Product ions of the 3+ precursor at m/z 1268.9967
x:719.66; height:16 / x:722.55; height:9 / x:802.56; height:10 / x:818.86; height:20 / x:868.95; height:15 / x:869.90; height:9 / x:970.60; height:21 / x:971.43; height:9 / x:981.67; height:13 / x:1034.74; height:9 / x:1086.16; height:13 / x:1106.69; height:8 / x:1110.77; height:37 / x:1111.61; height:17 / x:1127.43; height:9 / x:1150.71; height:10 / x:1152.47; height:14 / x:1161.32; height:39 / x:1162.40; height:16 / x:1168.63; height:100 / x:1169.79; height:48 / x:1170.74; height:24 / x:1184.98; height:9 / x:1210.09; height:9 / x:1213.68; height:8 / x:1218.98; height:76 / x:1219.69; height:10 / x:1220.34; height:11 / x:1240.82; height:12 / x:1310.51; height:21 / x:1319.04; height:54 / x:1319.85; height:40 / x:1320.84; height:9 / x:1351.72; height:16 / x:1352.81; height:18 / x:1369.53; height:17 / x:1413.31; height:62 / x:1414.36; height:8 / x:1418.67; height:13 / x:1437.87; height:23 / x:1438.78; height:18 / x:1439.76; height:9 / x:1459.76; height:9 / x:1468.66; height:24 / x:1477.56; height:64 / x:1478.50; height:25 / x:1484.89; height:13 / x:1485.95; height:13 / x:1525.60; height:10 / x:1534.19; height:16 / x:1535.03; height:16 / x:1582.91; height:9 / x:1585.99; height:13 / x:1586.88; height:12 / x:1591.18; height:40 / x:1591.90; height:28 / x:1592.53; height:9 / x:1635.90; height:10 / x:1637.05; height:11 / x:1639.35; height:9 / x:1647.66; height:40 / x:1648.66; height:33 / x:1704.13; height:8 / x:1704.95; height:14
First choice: LGDLILNIESTSIDTPKEETPTPTAPTPAPTSTTAPK
Estimated confidence: high, 90%
Formula: C166H274N40O61
Error: +3.0 ppm
Cleavages seen: 17 of 36
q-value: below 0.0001
Neutral mass: 3803.968 Da
Residues whose order the peaks leave open: L1-L4, S12-I13, P16-E19, P21-T22, P23-A25, P26-T27, P28-A29, P30-K37
Interpreted peaks:
* 802.56 = y8
* 970.60 = y10
* 1168.63 = y12
* 1437.87 = y15
* 719.66 = y15++
* 1635.90 = y17
* 868.95 = y18++
* 1110.77 = y22++
* 1161.32 = y23++
* 1218.98 = y24++
* 1319.04 = y26++
* 1369.53 = y27++
* 1477.56 = y29++
* 1534.19 = y30++
* 1591.18 = y31++
* 1647.66 = y32++
* 1704.13 = y33++
* 981.67 = b9
* 1484.89 = b14
* 1585.99 = b15
* 1184.98 = b22++
* 1418.67 = b27++
* 1150.71 = y12-H2O
* 722.55 = b7-NH3
* 1351.72 = b13-H2O
* 1352.81 = b13-NH3
* 1592.53 = b31-H2O++
* 971.43 = y10 isotope
* 1438.78 = y15 isotope
* 1485.95 = b14 isotope
* 1586.88 = b15 isotope
* 1637.05 = y17 isotope

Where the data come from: Species in the dataset: Bathymodiolus thermophilus and Bathymodiolus azoricus. Sample conditions: material: gill tissue. Peptides were produced with trypsin as the protease. MS2 resolution: low (0.5 m/z tolerance).